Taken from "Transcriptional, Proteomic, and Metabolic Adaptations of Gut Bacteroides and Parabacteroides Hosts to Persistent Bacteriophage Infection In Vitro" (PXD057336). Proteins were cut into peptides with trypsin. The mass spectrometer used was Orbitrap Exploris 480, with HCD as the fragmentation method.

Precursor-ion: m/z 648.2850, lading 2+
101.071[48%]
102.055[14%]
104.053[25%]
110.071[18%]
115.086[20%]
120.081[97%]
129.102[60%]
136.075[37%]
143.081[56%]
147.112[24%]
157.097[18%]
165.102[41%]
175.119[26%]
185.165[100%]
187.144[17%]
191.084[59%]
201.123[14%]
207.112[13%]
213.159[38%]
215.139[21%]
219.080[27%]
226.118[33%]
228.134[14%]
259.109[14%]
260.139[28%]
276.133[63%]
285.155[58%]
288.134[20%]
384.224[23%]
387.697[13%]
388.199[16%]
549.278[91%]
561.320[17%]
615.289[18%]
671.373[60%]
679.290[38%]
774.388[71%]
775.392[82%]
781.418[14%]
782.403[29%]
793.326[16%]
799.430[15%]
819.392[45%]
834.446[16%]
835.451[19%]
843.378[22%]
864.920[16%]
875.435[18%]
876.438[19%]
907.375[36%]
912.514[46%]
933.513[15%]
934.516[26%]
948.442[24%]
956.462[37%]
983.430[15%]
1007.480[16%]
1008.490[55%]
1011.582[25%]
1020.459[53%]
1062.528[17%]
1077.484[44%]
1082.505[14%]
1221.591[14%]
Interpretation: SMEEGNWDLSK (prob. 0.90)
Intensity explained: 15%
Backbone bonds with an ion: 4 of 10
Labelled peaks: imm. E 102.055 | imm. M 104.053 | y1-H2O 129.102 | y1 147.112 | a2 191.084 | b2 219.080 | y7 819.392 | y8 948.442 | y9 1077.484
Looks chimeric with: VIEIQHNVMTPQPYNR, 3+, precursor 647.00. Ions: y1 175.119 | b2 213.159 | y4 549.278 | y6 774.388 | b7 834.446 | y7 875.435 | b8 933.513